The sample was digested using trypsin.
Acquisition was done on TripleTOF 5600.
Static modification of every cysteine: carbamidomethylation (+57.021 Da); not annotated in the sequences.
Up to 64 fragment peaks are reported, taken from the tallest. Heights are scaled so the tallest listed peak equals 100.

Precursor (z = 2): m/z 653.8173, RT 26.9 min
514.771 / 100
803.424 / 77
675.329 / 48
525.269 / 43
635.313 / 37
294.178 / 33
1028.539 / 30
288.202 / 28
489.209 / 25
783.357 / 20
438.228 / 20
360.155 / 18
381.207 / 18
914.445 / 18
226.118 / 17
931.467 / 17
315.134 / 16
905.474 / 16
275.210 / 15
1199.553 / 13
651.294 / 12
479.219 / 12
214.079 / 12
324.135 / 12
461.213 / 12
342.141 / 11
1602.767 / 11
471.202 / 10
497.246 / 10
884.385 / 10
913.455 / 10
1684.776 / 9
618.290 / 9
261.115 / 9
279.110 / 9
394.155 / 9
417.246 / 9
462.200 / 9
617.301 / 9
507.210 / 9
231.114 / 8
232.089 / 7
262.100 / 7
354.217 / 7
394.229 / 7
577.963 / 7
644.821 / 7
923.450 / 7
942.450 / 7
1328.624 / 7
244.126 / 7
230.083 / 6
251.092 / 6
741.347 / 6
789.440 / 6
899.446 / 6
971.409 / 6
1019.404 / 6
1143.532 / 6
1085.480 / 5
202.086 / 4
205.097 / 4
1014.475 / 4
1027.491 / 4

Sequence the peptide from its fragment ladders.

Converting the precursor at m/z 653.8173 (2+) to neutral mass gives 1305.620 Da.

y series, read from the C-terminus, beginning at water plus a proton (19.018):
y2 288.202: +269.184 = tentatively L/I + R, order unknown
y3 417.246: +129.044 = E
y5 675.329: +258.083 = a gap consistent with E + E
y6 803.424: +128.095 = K
y7 931.467: +128.043 = Q
y8 1028.539: +97.072 = P
From the last y ion to the intact peptide (MH+): 278.09 = tentatively D + Y, or M + M(+15.99), order unknown

Partial sequence: [gap 278.09]PQK[gap 258.083]E[gap 269.184].

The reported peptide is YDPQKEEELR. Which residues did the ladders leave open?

278.09: YD, 278.090 by calculation
258.083: EE, 258.085 by calculation
269.184: LR, 269.185 by calculation
Peptide mass: 1305.620 Da (calculated).

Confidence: very high, 99%
Interpreted peaks:
288.202  y2
417.246  y3
675.329  y5
803.424  y6
931.467  y7
1028.539  y8
514.771  y8++
914.445  y7-NH3